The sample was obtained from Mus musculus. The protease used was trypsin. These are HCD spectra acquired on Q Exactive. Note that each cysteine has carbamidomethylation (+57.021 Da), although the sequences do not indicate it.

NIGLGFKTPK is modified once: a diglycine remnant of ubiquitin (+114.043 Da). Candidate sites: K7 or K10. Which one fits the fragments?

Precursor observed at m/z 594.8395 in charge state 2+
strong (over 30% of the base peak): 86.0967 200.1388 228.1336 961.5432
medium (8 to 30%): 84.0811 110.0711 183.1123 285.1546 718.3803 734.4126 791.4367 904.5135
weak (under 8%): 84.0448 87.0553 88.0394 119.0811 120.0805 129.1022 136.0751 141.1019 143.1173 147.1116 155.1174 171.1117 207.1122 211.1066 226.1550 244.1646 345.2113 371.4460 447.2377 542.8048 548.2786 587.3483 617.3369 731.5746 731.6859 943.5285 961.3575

The site turns out to be K7: NIGLGFK(gg)TPK. y1 at 147.1116, y2 at 244.1646 and y3 at 345.2113 can be matched with the modification on K7, but not with it on K10.

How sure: high, 99%
Peak annotations: a2 200.1388, y8 961.5432, Imm-L/I 86.0967, b2 228.1336, y6 791.4367, Imm-K-NH3 84.0811, b3 285.1546, y7 904.5135, y5 734.4126, y1-H2O 129.1022, y2 244.1646, internal GFK(gg)T 548.2786, y4 587.3483, y3 345.2113, Imm-F 120.0805, internal IG 171.1117, internal IG-CO 143.1173, b2-NH3 211.1066, y8-H2O 943.5285, y1 147.1116, a1 87.0553, y2-H2O 226.1550